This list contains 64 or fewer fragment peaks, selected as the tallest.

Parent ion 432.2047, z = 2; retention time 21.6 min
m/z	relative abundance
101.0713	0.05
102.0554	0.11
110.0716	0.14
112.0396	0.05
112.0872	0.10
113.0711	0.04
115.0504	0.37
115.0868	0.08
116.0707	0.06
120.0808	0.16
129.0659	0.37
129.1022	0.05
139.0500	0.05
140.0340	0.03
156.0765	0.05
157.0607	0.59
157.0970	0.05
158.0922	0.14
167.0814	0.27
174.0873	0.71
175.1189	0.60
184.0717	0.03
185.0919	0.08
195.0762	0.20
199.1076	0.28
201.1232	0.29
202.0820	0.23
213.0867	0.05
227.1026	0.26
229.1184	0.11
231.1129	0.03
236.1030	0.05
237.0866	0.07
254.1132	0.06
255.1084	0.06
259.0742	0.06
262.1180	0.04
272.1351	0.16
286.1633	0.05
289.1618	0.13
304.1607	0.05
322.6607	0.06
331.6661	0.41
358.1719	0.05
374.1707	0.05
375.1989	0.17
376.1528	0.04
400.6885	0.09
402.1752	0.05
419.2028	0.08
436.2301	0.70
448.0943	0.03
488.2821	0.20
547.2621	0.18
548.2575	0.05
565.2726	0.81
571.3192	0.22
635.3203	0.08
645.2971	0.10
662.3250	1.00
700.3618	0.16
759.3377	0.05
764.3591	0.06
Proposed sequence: NSPEFNR
Confidence: 99%
Molecular formula: C36H54N12O13
Theoretical neutral mass: 862.3933 Da
Precursor error: +1.8 ppm
Protein match: DhnA (SEB0018, Q935X8)
Residues: 195-201
Organism: Synechococcus elongatus
Order not fixed by the main ion series: N1-S2
Fragment assignments: 662.3250 -> y5; 565.2726 -> y4; 174.0873 -> a2; 436.2301 -> y3; 175.1189 -> y1; 331.6661 -> y5++; 199.1076 -> internal PE-CO; 167.0814 -> internal SP-H2O; 227.1026 -> internal PE; 202.0820 -> b2; 547.2621 -> y4-H2O; 120.0808 -> imm F; 272.1351 -> y2-NH3; 158.0922 -> y1-NH3; 289.1618 -> y2; 102.0554 -> imm E; 112.0872 -> imm R-NH3; 645.2971 -> y5-NH3; 419.2028 -> y3-NH3; 185.0919 -> internal SP; 322.6607 -> y5-H2O++; 157.0970 -> internal SP-CO; 374.1707 -> internal PEF; 262.1180 -> internal FN; 184.0717 -> b2-H2O

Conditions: Species sampled: Synechococcus elongatus PCC 7942 = FACHB-805. Sample details: strain: PCC 7942; material: isolated thylakoid membranes; genotype: wild type; medium: BG11; treatment: growth light (40 µmol photons m-2 s-1); time: 14 days. The sample was digested using trypsin. The data come from Q Exactive.